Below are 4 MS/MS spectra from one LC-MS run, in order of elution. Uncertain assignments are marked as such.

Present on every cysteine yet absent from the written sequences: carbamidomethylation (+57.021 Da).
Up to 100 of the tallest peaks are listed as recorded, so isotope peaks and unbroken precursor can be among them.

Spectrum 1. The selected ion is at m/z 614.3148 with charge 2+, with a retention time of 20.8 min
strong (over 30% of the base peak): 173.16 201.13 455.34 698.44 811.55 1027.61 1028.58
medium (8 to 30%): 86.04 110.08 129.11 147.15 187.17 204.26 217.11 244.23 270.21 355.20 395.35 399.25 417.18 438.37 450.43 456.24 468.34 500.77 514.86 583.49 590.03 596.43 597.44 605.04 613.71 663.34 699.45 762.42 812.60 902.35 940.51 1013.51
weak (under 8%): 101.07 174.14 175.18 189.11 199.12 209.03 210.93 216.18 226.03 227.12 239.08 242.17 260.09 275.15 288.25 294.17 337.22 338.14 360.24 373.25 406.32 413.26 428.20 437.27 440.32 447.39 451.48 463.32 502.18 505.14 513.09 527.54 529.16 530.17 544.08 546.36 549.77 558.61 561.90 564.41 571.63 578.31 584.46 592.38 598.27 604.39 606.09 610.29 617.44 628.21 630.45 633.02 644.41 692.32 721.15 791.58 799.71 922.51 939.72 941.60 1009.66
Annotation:
* 86.04 = immonium L/I
* 129.11 = y1-H2O
* 147.15 = y1
* 173.16 = a2
* 201.13 = b2
* 244.23 = y2
* 270.21 = b3-H2O
* 288.25 = b3
* 399.25 = b4-H2O
* 406.32 = y8++
* 417.18 = b4
* 438.37 = y4-NH3
* 455.34 = y4
* 456.24 = y4 iso1
* 583.49 = y6
* 584.46 = y6 iso1
* 698.44 = y7
* 699.45 = y7 iso1
* 811.55 = y8
* 812.60 = y8 iso1
* 922.51 = y9-H2O
* 940.51 = y9
* 941.60 = y9 iso1
* 1009.66 = y10-H2O
* 1027.61 = y10
* 1028.58 = y10 iso1
Rank 1: TVSEIN[+0.9840]GAPNPK, secure, 98%
Mods: deamidation on N6 | Precursor mass error: +0.6 ppm | Bonds covered: 8 of 11 | Protein: Rhoptry neck protein RON8 (RON8, S8F1T4) | Residues: 2738-2749 | Protein's organism: Toxoplasma gondii

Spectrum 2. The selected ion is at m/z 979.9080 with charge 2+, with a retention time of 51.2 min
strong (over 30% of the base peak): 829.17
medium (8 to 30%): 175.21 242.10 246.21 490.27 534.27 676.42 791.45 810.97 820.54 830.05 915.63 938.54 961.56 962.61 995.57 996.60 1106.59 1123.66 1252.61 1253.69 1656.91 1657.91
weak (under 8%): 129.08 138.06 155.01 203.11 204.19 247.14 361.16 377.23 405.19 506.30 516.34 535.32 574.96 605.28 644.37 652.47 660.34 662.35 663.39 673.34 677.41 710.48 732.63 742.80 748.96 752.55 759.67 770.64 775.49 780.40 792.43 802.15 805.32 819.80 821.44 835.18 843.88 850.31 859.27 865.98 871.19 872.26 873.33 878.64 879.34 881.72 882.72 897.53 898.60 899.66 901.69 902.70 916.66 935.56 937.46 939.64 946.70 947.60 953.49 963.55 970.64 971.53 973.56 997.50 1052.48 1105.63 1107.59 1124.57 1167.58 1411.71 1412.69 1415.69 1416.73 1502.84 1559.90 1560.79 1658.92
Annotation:
* 175.21 = y1 or a2
* 203.11 = b2
* 246.21 = y2
* 361.16 = y3
* 490.27 = y4
* 605.28 = y5
* 676.42 = y6
* 677.41 = y6 iso1
* 780.40 = y14++
* 791.45 = y7
* 792.43 = y7 iso1
* 829.17 = y15++
* 878.64 = y16++
* 935.56 = a9
* 938.54 = y8
* 939.64 = y8 iso1
* 963.55 = b9
* 970.64 = parent-H2O++
* 995.57 = y9
* 996.60 = y9 iso1
* 1105.63 = y10-H2O
* 1106.59 = y10-NH3
* 1107.59 = y10-NH3 iso1
* 1123.66 = y10
* 1124.57 = y10 iso1
* 1167.58 = b11
* 1252.61 = y11
* 1253.69 = y11 iso1
* 1415.69 = y12
* 1416.73 = y12 iso1
* 1502.84 = y13
* 1656.91 = y15
* 1657.91 = y15 iso1
Rank 1: SDVPGSYEQGFDADEDAR selected as M+1, secure, 99%
Mods: none | Bonds covered: 15 of 17 | Protein: THH1/TOM1/TOM3 domain-containing protein (TGME49_222310, S8F851) | Residues: 70-87 | Protein's organism: Toxoplasma gondii

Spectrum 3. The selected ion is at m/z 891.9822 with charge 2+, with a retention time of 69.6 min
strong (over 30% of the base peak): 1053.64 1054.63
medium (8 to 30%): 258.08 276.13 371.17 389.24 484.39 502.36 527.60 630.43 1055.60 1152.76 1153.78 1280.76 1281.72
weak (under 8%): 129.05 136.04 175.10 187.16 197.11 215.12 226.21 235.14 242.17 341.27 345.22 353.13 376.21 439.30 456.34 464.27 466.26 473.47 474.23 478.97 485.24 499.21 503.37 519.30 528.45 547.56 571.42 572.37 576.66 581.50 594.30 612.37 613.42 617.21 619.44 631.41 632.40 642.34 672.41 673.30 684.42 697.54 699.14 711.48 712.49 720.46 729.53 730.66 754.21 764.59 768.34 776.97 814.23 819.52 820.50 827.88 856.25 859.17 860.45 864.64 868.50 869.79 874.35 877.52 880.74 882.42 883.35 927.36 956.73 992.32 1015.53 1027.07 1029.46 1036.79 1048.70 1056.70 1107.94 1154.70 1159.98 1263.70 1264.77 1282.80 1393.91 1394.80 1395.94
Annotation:
* 258.08 = b3-H2O
* 276.13 = b3
* 345.22 = y3
* 371.17 = b4-H2O
* 389.24 = b4
* 456.34 = y4-H2O
* 484.39 = b5-H2O
* 485.24 = b5-H2O iso1
* 502.36 = b5
* 527.60 = y9++
* 571.42 = y5
* 612.37 = b6-H2O
* 630.43 = b6
* 631.41 = b6 iso1
* 672.41 = y6
* 711.48 = b7-H2O
* 712.49 = b7-NH3
* 729.53 = b7
* 730.66 = b7 iso1
* 819.52 = y7
* 1053.64 = y9
* 1054.63 = y9 iso1
* 1152.76 = y10
* 1153.78 = y10 iso1
* 1263.70 = y11-NH3
* 1280.76 = y11
* 1393.91 = y12
* 1394.80 = y12 iso1
Rank 1: SSTLLQVPHFTPEAVR selected as M+1, secure, 99%
Mods: none | Bonds covered: 9 of 15 | Protein: DnaJ family Sec63 protein (TGRH88_069700, A0A7J6K2W0) | Residues: 388-403 | Protein's organism: Toxoplasma gondii

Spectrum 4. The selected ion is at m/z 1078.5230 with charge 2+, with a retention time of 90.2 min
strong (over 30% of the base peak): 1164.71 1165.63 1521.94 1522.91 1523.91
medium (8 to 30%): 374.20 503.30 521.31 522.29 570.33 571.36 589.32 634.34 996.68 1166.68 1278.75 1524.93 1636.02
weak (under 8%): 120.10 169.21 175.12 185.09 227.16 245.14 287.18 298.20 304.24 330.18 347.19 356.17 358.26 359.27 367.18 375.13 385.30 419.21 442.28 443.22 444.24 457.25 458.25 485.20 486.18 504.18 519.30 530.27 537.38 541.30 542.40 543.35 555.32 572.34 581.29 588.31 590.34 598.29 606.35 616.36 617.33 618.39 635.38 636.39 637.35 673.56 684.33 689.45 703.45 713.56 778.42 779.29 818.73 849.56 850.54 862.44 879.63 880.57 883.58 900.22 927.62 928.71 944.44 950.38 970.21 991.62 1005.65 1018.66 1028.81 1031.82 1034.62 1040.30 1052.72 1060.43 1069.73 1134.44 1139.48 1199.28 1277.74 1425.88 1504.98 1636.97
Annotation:
* 120.10 = immonium F
* 287.18 = b3-NH3
* 304.24 = b3
* 358.26 = b4-NH3
* 503.30 = y5-H2O
* 521.31 = y5
* 636.39 = y6
* 689.45 = y7-H2O
* 778.42 = y8
* 849.56 = y9
* 850.54 = y9 iso1
* 862.44 = b8-NH3
* 879.63 = b8
* 880.57 = b8 iso1
* 996.68 = y10
* 1164.71 = y12
* 1277.74 = y13
* 1521.94 = y15
* 1636.02 = b16
* 1636.97 = b16 iso1
Rank 1: SSQ[+0.9840]AM[+15.9949]LPFLPAFAAADSASTR, outside chance, 25%; alternatively another sequence or form, favoured, 75%

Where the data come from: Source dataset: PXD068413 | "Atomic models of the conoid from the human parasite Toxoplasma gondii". This one is from Toxoplasma gondii. Isolated conoid preparation run on 12% Bis-Tris SDS-PAGE, lanes cut into three sections and pooled, in-gel trypsin digestion; 2 h gradient on C18 CSH nanocolumn, Orbitrap Eclipse OT-IT-HCD. The protein sample was treated with trypsin for digestion. Tandem mass spectra were obtained on Orbitrap Eclipse. Fragment masses are of low resolution, good to about 0.5 m/z.